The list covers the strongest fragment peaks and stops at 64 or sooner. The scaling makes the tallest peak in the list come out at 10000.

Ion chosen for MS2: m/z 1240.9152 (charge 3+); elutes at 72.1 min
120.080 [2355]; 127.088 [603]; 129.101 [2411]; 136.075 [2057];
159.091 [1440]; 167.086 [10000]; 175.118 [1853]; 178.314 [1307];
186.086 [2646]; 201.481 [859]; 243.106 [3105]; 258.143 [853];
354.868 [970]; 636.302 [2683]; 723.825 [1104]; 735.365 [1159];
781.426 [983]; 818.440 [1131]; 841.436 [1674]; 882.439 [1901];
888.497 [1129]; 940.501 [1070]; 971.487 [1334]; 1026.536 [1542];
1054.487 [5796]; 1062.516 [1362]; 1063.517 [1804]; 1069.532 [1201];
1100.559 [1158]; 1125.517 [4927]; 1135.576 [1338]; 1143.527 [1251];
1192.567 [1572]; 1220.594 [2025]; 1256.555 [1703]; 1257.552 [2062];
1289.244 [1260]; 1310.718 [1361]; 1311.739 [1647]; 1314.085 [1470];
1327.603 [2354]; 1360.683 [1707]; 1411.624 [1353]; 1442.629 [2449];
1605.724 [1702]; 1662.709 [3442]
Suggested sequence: NAGVEGSLIVEKIMQSSSEVGYDAMAGDFVNM[Oxidation]VEK - probable
Elemental formula: C158H254N40O57S3; Precursor mass error: -3.5 ppm; Explained intensity: 60%; Bond coverage: 16 of 34; Protein match: 60 kDa heat shock protein, mitochondrial (HSPD1, P10809); Neutral mass: 3719.724 Da
Assigned peaks:
120.080 [2355] "immonium F"; 127.088 [603] "?"; 129.101 [2411] "y1-H2O"; 136.075 [2057] "immonium Y";
159.091 [1440] "?"; 167.086 [10000] "?"; 175.118 [1853] "?"; 178.314 [1307] "?";
186.086 [2646] "b2"; 201.481 [859] "?"; 243.106 [3105] "b3"; 258.143 [853] "y2-H2O";
354.868 [970] "?"; 636.302 [2683] "y5"; 723.825 [1104] "?"; 735.365 [1159] "y6";
781.426 [983] "?"; 818.440 [1131] "y7-CH4SO"; 841.436 [1674] "b9"; 882.439 [1901] "y7";
888.497 [1129] "?"; 940.501 [1070] "b10"; 971.487 [1334] "b19-H2O²⁺"; 1026.536 [1542] "?";
1054.487 [5796] "y9"; 1062.516 [1362] "?"; 1063.517 [1804] "?"; 1069.532 [1201] "b11";
1100.559 [1158] "?"; 1125.517 [4927] "y10"; 1135.576 [1338] "?"; 1143.527 [1251] "?";
1192.567 [1572] "y11-CH4SO"; 1220.594 [2025] "?"; 1256.555 [1703] "y11"; 1257.552 [2062] "y11 M+1";
1289.244 [1260] "?"; 1310.718 [1361] "b13"; 1311.739 [1647] "?"; 1314.085 [1470] "?";
1327.603 [2354] "y12"; 1360.683 [1707] "?"; 1411.624 [1353] "b28-NH3²⁺"; 1442.629 [2449] "y13";
1605.724 [1702] "y14"; 1662.709 [3442] "y15"

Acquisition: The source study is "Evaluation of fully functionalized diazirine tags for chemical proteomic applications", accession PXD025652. Material from Homo sapiens was analysed. Digestion protease: trypsin. Run on Orbitrap Fusion Lumos, fragmented with HCD.